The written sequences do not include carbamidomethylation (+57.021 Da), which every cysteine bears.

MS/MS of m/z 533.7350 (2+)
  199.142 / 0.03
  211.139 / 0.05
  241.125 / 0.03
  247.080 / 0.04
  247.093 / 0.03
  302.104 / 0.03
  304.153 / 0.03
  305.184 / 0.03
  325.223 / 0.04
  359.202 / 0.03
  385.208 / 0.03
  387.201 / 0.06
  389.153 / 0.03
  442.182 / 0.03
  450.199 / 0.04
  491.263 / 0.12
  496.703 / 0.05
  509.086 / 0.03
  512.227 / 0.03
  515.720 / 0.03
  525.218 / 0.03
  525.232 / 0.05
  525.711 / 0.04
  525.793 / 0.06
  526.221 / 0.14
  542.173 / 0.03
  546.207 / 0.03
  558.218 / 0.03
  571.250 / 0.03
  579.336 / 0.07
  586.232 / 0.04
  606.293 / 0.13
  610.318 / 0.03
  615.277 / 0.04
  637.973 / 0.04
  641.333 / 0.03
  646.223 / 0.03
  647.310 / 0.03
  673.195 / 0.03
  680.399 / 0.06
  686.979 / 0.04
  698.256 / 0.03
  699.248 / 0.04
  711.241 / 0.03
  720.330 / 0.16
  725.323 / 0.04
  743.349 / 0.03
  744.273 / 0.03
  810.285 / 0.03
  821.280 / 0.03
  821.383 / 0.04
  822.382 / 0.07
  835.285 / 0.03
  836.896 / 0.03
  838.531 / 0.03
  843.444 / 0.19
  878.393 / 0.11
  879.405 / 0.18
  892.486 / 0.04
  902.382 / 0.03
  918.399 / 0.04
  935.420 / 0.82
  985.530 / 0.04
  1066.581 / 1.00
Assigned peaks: 305.18 y3 | 491.26 y4 | 606.29 y5 | 720.33 y6 | 821.38 y7 | 878.39 y8 | 935.42 y9 | 918.40 y9-NH3 | 744.27 b7-H2O | 525.22 precursor-NH3²⁺
Sequences that fit:
#1 MGGTNDWTGK, probability 0.99
Theoretical neutral mass: 1065.4549 Da
Error: +0.5 ppm
Bond coverage: 7 of 9
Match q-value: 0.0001
Observed mass: 1065.455 Da

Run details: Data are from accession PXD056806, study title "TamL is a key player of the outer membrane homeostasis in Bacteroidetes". The material is from Flavobacterium johnsoniae. The protein sample was treated with trypsin for digestion. Acquisition was done on timsTOF Pro.